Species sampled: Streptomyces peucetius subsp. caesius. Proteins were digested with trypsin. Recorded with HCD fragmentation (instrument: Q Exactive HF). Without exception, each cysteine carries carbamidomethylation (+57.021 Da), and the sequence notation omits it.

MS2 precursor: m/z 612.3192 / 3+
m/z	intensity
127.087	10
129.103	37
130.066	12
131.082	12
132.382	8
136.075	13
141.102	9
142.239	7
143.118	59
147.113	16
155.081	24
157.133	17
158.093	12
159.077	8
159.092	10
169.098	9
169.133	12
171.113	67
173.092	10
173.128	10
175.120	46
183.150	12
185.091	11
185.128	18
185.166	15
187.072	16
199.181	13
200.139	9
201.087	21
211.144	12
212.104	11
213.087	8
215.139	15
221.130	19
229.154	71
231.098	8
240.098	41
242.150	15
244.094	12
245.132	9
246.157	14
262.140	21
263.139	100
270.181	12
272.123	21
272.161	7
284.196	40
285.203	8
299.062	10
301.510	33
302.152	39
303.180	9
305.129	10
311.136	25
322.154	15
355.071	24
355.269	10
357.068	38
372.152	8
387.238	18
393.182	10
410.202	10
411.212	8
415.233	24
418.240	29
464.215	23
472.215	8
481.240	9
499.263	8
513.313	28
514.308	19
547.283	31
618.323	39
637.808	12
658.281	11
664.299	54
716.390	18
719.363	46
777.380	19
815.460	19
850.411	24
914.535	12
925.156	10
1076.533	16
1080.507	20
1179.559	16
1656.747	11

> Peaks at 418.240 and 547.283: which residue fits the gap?
It works out to 129.043, which fits glutamate (E) (residue mass 129.043).

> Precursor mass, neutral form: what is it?
The expression (m/z − 1.00728) × 3 evaluates to 1833.936 Da.

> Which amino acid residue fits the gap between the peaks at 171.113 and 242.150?
Here the gap is 71.037, a match for alanine (A) with its residue mass of 71.037.

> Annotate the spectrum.
175.12 = y1 +R, 246.16 = y2 +A, 418.24 = y4 +TA, 547.28 = y5 +E, 618.32 = y6 +A, 719.36 = y7 +T, 850.41 = y8 +M, 1080.51 = y10 +TE, 1179.56 = y11 +V, 171.11 = b2 +AV, 242.15 = b3 +A, 158.09 = y1-NH3, 143.12 = a2, 302.15 = int PGF, 415.23 = int PGFI

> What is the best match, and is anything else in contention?
AVAPGFIVTEMTAETAAR (prob. 0.99)

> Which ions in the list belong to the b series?
b2 and b3.

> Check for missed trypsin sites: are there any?
Missed cleavages: none.

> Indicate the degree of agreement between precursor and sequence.
The mass error is +3.4 ppm, as the calculated m/z is 612.3171.